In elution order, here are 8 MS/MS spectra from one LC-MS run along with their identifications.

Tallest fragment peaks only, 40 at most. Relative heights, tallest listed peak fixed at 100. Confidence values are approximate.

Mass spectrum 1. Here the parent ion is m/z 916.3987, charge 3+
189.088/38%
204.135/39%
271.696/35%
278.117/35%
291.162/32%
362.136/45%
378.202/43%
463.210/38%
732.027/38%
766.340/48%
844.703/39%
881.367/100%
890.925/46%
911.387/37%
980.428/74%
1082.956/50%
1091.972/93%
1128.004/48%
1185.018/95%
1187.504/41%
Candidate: DTYNASSNDGKDEAGNKVDEC(+57.02)VSSGK - strong
Mods: carbamidomethylation on C21 | Precursor mass error: +4.3 ppm | Order taken from the database: D1-A5, S6-K17, E20-V22, G25-K26
Identified fragments:
189.088/38% (a2)
204.135/39% (y2)
271.696/35% (unknown)
278.117/35% (unknown)
291.162/32% (y3)
362.136/45% (b3-H2O)
378.202/43% (y4)
463.210/38% (unknown)
732.027/38% (unknown)
766.340/48% (y7)
844.703/39% (unknown)
881.367/100% (y8)
890.925/46% (unknown)
911.387/37% (unknown)
980.428/74% (y9)
1082.956/50% (y21-H2O++)
1091.972/93% (y21++)
1128.004/48% (unknown)
1185.018/95% (unknown)
1187.504/41% (unknown)

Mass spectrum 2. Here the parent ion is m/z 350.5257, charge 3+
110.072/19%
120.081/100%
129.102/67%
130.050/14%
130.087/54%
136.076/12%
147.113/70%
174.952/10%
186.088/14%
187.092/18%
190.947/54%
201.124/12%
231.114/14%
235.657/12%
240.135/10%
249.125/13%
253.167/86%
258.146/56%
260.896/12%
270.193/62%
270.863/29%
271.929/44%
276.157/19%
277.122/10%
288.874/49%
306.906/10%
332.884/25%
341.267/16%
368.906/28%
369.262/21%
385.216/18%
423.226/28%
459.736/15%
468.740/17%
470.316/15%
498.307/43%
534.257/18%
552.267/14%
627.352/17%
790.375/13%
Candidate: LRVEEFEK - very strong
Mods: none | Precursor mass error: -0.0 ppm | Order taken from the database: none
Identified fragments:
110.072/19% (unknown)
120.081/100% (F immonium)
129.102/67% (y1-H2O)
130.050/14% (unknown)
130.087/54% (y1-NH3)
136.076/12% (unknown)
147.113/70% (y1)
174.952/10% (unknown)
186.088/14% (unknown)
187.092/18% (unknown)
190.947/54% (unknown)
201.124/12% (unknown)
231.114/14% (unknown)
235.657/12% (unknown)
240.135/10% (unknown)
249.125/13% (unknown)
253.167/86% (b2-NH3)
258.146/56% (y2-H2O)
260.896/12% (unknown)
270.193/62% (b2)
270.863/29% (unknown)
271.929/44% (unknown)
276.157/19% (y2)
277.122/10% (unknown)
288.874/49% (unknown)
306.906/10% (unknown)
332.884/25% (unknown)
341.267/16% (a3)
368.906/28% (unknown)
369.262/21% (b3)
385.216/18% (unknown)
423.226/28% (y3)
459.736/15% (y7-H2O++)
468.740/17% (y7++)
470.316/15% (unknown)
498.307/43% (b4)
534.257/18% (y4-H2O)
552.267/14% (y4)
627.352/17% (b5)
790.375/13% (unknown)

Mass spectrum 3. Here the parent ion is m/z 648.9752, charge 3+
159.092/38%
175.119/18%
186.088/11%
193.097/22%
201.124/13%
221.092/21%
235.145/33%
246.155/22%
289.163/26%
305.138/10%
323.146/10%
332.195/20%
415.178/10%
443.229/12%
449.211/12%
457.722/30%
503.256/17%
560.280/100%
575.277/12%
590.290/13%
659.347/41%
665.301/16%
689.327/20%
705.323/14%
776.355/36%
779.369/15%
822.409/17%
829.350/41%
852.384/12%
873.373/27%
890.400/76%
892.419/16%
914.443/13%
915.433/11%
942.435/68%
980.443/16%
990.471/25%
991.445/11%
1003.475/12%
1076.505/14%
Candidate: YGEIHDNLLNSNDQGQK - very strong
Mods: none | Precursor mass error: +3.3 ppm | Order taken from the database: Y1-G2, E3-N7, D13-Q14, G15-K17
Identified fragments:
159.092/38% (unknown)
175.119/18% (unknown)
186.088/11% (unknown)
193.097/22% (a2)
201.124/13% (unknown)
221.092/21% (b2)
235.145/33% (unknown)
246.155/22% (unknown)
289.163/26% (unknown)
305.138/10% (unknown)
323.146/10% (unknown)
332.195/20% (y3)
415.178/10% (b7++)
443.229/12% (y4-NH3)
449.211/12% (unknown)
457.722/30% (unknown)
503.256/17% (unknown)
560.280/100% (unknown)
575.277/12% (y5)
590.290/13% (unknown)
659.347/41% (unknown)
665.301/16% (unknown)
689.327/20% (y6)
705.323/14% (unknown)
776.355/36% (y7)
779.369/15% (unknown)
822.409/17% (unknown)
829.350/41% (b7)
852.384/12% (unknown)
873.373/27% (y8-NH3)
890.400/76% (y8)
892.419/16% (unknown)
914.443/13% (a8)
915.433/11% (unknown)
942.435/68% (b8)
980.443/16% (unknown)
990.471/25% (unknown)
991.445/11% (unknown)
1003.475/12% (y9)
1076.505/14% (unknown)

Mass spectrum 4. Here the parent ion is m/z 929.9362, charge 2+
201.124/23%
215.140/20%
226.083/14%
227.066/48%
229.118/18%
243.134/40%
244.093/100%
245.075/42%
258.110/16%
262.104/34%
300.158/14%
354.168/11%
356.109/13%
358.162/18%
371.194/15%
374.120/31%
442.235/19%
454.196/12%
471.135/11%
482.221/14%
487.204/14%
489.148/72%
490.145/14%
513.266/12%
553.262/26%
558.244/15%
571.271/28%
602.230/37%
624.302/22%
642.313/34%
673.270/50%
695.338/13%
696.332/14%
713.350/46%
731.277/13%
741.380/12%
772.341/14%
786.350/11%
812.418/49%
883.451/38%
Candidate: ELEQAAAVAIDEEDIEN - strong
Mods: none | Precursor mass error: +5.3 ppm | Order taken from the database: E1-L2, E3-A5, I10-I15, E16-N17
Identified fragments:
201.124/23% (ID-CO internal)
215.140/20% (a2)
226.083/14% (unknown)
227.066/48% (unknown)
229.118/18% (ID internal)
243.134/40% (b2)
244.093/100% (y2-H2O)
245.075/42% (y2-NH3)
258.110/16% (EQ internal)
262.104/34% (y2)
300.158/14% (AID internal)
354.168/11% (b3-H2O)
356.109/13% (DEE-H2O internal)
358.162/18% (y3-NH3)
371.194/15% (LEQ internal)
374.120/31% (DEE internal)
442.235/19% (unknown)
454.196/12% (unknown)
471.135/11% (unknown)
482.221/14% (b4-H2O)
487.204/14% (IDEE internal)
489.148/72% (DEED internal)
490.145/14% (unknown)
513.266/12% (unknown)
553.262/26% (b5-H2O)
558.244/15% (unknown)
571.271/28% (b5)
602.230/37% (y5-NH3)
624.302/22% (b6-H2O)
642.313/34% (b6)
673.270/50% (unknown)
695.338/13% (b7-H2O)
696.332/14% (b7-NH3)
713.350/46% (b7)
731.277/13% (y6-NH3)
741.380/12% (unknown)
772.341/14% (unknown)
786.350/11% (unknown)
812.418/49% (b8)
883.451/38% (b9)

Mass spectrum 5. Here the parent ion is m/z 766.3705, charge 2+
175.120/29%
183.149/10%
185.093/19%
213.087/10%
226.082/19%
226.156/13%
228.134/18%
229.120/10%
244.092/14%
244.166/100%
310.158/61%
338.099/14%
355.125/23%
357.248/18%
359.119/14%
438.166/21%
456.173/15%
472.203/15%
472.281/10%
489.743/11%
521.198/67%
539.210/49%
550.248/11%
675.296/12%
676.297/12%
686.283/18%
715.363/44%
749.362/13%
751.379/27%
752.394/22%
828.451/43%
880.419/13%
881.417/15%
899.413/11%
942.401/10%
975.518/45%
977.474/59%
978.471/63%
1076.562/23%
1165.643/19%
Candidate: (-17.03)-QNETTFLNEDLPK - very strong
Mods: cyclisation to pyroglutamate on the N-terminus | Precursor mass error: +4.1 ppm | Order taken from the database: Q1-N2, N8-E9, P12-K13
Identified fragments:
175.120/29% (unknown)
183.149/10% (unknown)
185.093/19% (unknown)
213.087/10% (unknown)
226.082/19% (b2)
226.156/13% (y2-H2O)
228.134/18% (LN internal)
229.120/10% (DL internal)
244.092/14% (NE internal)
244.166/100% (y2)
310.158/61% (unknown)
338.099/14% (b3-NH3)
355.125/23% (b3)
357.248/18% (y3)
359.119/14% (NED internal)
438.166/21% (b4-H2O)
456.173/15% (b4)
472.203/15% (LNED internal)
472.281/10% (y4)
489.743/11% (unknown)
521.198/67% (unknown)
539.210/49% (b5-H2O)
550.248/11% (unknown)
675.296/12% (unknown)
676.297/12% (unknown)
686.283/18% (b6-H2O)
715.363/44% (y6)
749.362/13% (unknown)
751.379/27% (unknown)
752.394/22% (unknown)
828.451/43% (y7)
880.419/13% (unknown)
881.417/15% (unknown)
899.413/11% (unknown)
942.401/10% (unknown)
975.518/45% (y8)
977.474/59% (unknown)
978.471/63% (unknown)
1076.562/23% (y9)
1165.643/19% (unknown)

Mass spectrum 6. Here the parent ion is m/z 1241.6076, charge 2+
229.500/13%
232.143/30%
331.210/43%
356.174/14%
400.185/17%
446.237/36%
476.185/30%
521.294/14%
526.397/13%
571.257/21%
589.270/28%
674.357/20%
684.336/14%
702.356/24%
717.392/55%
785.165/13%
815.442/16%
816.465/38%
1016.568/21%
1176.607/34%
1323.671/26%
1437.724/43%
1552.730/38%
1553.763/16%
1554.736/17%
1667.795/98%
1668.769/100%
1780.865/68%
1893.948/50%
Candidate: GASEMILIDDNFC(+57.02)TVVSAIDVGR - very strong
Mods: carbamidomethylation on C13 | Precursor mass error: +5.1 ppm | Order taken from the database: G1-M5, T14-V15, S17-I19, G22-R23
Identified fragments:
229.500/13% (unknown)
232.143/30% (y2)
331.210/43% (y3)
356.174/14% (unknown)
400.185/17% (unknown)
446.237/36% (y4)
476.185/30% (b5)
521.294/14% (unknown)
526.397/13% (unknown)
571.257/21% (b6-H2O)
589.270/28% (b6)
674.357/20% (a7)
684.336/14% (b7-H2O)
702.356/24% (b7)
717.392/55% (y7)
785.165/13% (unknown)
815.442/16% (b8)
816.465/38% (y8)
1016.568/21% (y10)
1176.607/34% (y11)
1323.671/26% (y12)
1437.724/43% (y13)
1552.730/38% (y14)
1553.763/16% (unknown)
1554.736/17% (unknown)
1667.795/98% (y15)
1668.769/100% (unknown)
1780.865/68% (y16)
1893.948/50% (y17)

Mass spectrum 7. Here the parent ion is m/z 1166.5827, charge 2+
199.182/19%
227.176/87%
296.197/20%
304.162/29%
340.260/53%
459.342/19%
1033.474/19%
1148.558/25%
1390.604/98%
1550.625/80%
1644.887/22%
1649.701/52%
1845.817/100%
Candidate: ILLFPVVC(+57.02)PEMWTNNVDER - strong
Mods: carbamidomethylation on C8 | Precursor mass error: +5.0 ppm | Order taken from the database: P5-V6, P9-M11, W12-D17, E18-R19
Identified fragments:
199.182/19% (a2)
227.176/87% (b2)
296.197/20% (PVV internal)
304.162/29% (y2)
340.260/53% (b3)
459.342/19% (unknown)
1033.474/19% (y8)
1148.558/25% (unknown)
1390.604/98% (y11)
1550.625/80% (y12)
1644.887/22% (unknown)
1649.701/52% (y13)
1845.817/100% (y15)

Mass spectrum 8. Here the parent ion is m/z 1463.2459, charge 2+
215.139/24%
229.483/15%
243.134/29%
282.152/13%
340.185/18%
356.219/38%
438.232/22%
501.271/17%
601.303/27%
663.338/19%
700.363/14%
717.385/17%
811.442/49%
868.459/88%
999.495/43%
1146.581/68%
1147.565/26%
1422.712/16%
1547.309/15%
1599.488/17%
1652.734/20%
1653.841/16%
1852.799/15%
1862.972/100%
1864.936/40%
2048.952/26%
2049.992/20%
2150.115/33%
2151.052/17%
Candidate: ELLYSGLTGEPLETYIFMGPIYYQK - strong
Mods: none | Precursor mass error: +7.3 ppm | Order taken from the database: E1-L2, Y4-G6, L7-E10, P11-T14, Y15-I16, P20-I21, Y23-K25
Identified fragments:
215.139/24% (a2)
229.483/15% (unknown)
243.134/29% (b2)
282.152/13% (unknown)
340.185/18% (unknown)
356.219/38% (b3)
438.232/22% (y3)
501.271/17% (b4-H2O)
601.303/27% (y4)
663.338/19% (b6)
700.363/14% (unknown)
717.385/17% (PLETYI internal)
811.442/49% (y6)
868.459/88% (y7)
999.495/43% (y8)
1146.581/68% (y9)
1147.565/26% (unknown)
1422.712/16% (y11)
1547.309/15% (unknown)
1599.488/17% (unknown)
1652.734/20% (unknown)
1653.841/16% (unknown)
1852.799/15% (unknown)
1862.972/100% (y15)
1864.936/40% (unknown)
2048.952/26% (unknown)
2049.992/20% (unknown)
2150.115/33% (unknown)
2151.052/17% (unknown)

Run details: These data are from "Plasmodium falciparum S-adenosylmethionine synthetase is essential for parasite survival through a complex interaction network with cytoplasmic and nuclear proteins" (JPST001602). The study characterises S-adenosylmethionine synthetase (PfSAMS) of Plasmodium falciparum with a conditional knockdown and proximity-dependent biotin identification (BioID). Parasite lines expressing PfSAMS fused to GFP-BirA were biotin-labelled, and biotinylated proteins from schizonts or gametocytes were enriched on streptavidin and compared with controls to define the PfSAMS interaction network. The sample: organism: Plasmodium falciparum; strain: NF54; extract: streptavidin pull-down of biotinylated proteins; method: nanoLC-MS/MS Orbitrap Exploris 480 DDA positive mode. The digest was prepared with trypsin. MS2 fragmentation method: HCD.